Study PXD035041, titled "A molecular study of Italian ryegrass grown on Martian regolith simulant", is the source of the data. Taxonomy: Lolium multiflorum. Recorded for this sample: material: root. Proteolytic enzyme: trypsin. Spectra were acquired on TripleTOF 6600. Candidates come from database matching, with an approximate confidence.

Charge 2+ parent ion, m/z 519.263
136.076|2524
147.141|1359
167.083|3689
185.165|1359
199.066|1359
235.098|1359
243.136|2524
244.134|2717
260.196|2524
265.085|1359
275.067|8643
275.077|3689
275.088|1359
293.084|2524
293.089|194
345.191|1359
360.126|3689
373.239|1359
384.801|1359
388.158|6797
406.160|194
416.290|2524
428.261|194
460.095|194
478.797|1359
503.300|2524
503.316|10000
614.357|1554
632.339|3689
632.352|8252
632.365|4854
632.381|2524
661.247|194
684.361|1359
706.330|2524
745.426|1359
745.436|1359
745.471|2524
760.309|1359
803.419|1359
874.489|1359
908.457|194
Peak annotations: 243.14 internal IE, 260.20 y2, 265.09 a2, 275.07 b2-H2O, 293.08 b2, 373.24 y7^2, 388.16 b3-H2O, 406.16 b3, 416.29 y4, 503.32 y5, 614.36 y6-H2O, 632.37 y6, 661.25 b6-H2O, 745.44 y7, 760.31 b7-H2O, 908.46 y8
Suggested sequence: EM[Dioxidation]IESGVIK
Reliability: 90%
Mods: dioxidation on M2
Elemental formula: C43H76N10O17S
Theoretical neutral mass: 1036.5111 Da
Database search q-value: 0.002